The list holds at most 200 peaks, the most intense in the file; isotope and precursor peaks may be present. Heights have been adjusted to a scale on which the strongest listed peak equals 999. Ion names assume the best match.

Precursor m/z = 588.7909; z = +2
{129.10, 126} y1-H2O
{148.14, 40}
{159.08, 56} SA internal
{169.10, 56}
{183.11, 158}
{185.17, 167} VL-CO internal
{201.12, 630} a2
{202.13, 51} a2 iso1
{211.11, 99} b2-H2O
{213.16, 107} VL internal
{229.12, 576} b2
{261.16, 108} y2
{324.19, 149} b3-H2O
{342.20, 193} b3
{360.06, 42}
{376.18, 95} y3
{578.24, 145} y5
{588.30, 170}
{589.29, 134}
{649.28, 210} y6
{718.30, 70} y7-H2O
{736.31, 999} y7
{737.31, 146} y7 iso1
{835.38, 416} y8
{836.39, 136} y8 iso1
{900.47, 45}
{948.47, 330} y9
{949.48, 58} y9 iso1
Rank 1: EVLVSASDDNK [99%]
Precursor error: +0.2 ppm | Matched intensity: 88% | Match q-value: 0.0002 | From protein: Pre-mRNA-processing factor 19 (RvY_14355-1, A0A1D1VQZ9) | Protein positions: 276-286 | Organism: Ramazzottius varieornatus | Measured neutral mass: 1175.567 Da | Order taken from the database: E1-V2, S7-D8, N10-K11

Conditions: Organisms in this study: Ramazzottius varieornatus and Hypsibius exemplaris. The sample: material: storage cells; treatment: starved 48 h. Cleaved with trypsin. Spectra from Orbitrap Exploris 480, fragmentation method HCD.